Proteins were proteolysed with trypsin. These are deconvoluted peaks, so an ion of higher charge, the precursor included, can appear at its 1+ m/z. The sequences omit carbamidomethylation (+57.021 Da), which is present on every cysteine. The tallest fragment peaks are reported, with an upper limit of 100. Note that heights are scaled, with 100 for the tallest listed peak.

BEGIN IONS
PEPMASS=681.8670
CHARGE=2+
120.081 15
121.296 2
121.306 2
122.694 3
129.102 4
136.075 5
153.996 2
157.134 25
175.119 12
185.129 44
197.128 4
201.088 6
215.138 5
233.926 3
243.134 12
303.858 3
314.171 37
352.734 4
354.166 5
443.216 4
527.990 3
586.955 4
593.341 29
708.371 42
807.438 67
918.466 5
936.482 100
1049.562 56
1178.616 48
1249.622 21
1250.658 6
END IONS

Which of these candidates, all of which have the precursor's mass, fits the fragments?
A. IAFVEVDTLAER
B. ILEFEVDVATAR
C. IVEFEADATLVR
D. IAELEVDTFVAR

The answer is IAELEVDTFVAR, option D.

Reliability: 0.99
Labelled peaks:
m/z 120.081: immonium F
m/z 157.134: a2
m/z 175.119: y1
m/z 185.129: b2
m/z 201.088: int. AE
m/z 215.138: int. EL-CO
m/z 243.134: int. EL
m/z 314.171: b3
m/z 443.216: int. AELE
m/z 593.341: y5
m/z 708.371: y6
m/z 807.438: y7
m/z 918.466: y8-H2O
m/z 936.482: y8
m/z 1049.562: y9
m/z 1178.616: y10